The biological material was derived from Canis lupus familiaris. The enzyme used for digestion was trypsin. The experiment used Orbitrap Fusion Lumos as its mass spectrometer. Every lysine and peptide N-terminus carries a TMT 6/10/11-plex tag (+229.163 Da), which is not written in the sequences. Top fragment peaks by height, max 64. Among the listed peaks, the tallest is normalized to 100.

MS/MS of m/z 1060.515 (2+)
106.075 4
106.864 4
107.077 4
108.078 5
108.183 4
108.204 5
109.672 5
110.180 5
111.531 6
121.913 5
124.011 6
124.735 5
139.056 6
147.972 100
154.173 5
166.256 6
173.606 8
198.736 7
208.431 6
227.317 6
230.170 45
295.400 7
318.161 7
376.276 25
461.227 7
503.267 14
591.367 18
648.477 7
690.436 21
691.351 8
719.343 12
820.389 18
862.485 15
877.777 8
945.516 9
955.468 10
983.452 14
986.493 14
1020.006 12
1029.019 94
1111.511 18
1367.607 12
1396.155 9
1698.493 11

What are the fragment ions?
whole tag at 230.17; y1 at 376.28; b3 at 503.27; y3 at 591.37; y4 at 690.44; a5 at 691.35; b5 at 719.34; b6 at 820.39; y6 at 862.49; y7-CH4SO at 945.52; b7 at 983.45; b8 at 1111.51

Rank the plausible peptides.
SGESETYQM[Oxidation]GDVSQK (very strong, 99%)